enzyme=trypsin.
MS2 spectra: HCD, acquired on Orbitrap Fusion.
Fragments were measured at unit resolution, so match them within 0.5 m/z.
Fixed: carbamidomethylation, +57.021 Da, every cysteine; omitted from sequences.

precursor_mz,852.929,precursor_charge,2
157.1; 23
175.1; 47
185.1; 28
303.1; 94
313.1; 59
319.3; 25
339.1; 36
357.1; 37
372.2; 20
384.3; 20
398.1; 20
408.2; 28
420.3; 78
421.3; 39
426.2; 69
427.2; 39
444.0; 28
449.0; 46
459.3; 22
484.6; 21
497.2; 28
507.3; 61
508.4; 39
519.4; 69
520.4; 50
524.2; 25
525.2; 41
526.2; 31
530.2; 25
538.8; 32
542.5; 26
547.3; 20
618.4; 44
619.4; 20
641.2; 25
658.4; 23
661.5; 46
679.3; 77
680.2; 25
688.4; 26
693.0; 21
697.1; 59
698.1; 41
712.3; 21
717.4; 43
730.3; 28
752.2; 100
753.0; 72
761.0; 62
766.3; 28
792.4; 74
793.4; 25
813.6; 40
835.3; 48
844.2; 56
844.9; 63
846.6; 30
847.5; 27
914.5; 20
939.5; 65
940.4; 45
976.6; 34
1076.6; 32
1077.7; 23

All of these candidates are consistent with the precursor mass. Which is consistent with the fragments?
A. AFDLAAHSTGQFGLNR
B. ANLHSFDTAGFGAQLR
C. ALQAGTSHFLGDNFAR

Best fit: C
Matches (b and y ions) = 5 for A, 4 for B and 16 for C.

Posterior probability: 99%
Ion assignments: 157.1 a2+ or y1-H2O+ | 175.1 y1+ | 185.1 b2+ | 313.1 b3+ | 384.3 b4+ | 507.3 y4+ | 524.2 b6-H2O+ | 525.2 b6-NH3+ | 538.8 y9++ | 542.5 b11++ or b6+ | 661.5 y12++ | 679.3 y6+ | 680.2 y6+ iso1 | 697.1 y13++ | 730.3 b14++ | 761.0 y14++ | 766.3 b8+ | 792.4 y7+ | 793.4 y7+ iso1 | 844.2 p-H2O++ | 939.5 y8+ | 940.4 y8+ iso1 | 1076.6 y9+ | 1077.7 y9+ iso1